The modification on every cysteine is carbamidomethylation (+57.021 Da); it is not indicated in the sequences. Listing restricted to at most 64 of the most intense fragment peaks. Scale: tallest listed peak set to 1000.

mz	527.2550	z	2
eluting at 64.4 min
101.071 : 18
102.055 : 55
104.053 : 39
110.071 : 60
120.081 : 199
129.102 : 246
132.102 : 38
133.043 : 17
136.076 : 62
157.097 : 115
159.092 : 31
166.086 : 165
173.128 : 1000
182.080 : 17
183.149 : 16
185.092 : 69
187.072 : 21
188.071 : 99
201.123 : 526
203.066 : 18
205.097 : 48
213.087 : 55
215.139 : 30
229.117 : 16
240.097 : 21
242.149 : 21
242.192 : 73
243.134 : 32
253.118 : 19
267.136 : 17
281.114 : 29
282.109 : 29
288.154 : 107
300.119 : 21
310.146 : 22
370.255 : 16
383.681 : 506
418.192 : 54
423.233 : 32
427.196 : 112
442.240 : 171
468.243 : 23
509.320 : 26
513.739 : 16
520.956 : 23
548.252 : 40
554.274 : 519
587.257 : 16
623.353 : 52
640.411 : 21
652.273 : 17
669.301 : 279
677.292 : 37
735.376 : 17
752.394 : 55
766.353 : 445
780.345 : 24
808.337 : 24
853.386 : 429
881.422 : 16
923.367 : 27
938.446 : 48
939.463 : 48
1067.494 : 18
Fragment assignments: y1 (166.086); y2 (267.136); y3 (423.233); y4 (554.274); y5 (669.301); y6 (766.353); y6²⁺ (383.681); y7 (853.386); y7²⁺ (427.196); b2 (201.123); b3 (288.154); y5-NH3 (652.273); y7-H2O²⁺ (418.192); a2 (173.128); SP-CO internal (157.097); SP internal (185.092); PD internal (213.087); SPD-H2O internal (282.109); SPD internal (300.119); imm. M (104.053); imm. F (120.081)
Suggested sequence: SLSPDMRTF
Conf.: 0.99
Close rivals: none in contention
Modifications: none
Calculated monoisotopic mass: 1052.4961 Da
Error: -0.6 ppm
Matched intensity: 73%
Bonds covered: 7 of 8
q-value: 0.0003
Protein: Guanine nucleotide-binding protein subunit beta-4 (GNB4, Q9HAV0)
Organism: Homo sapiens
Observed mass: 1052.495 Da
Looks chimeric with: RKLLEGEETRLSF (3+), giving y2 (253.118); y5 (623.353); b5 (640.411); y6 (752.394); y9 (1067.494)

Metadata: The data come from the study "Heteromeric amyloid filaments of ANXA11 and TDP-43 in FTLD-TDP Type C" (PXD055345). The biological material was derived from Homo sapiens. The sample: material: prefrontal cortex, sarkosyl-insoluble filament extract; clinical group: FTLD-TDP type C; extract: sarkosyl-insoluble, chymotrypsin digest; fraction: 2. Protein cleavage by chymotrypsin. MS/MS on Q Exactive Plus, fragmentation by HCD.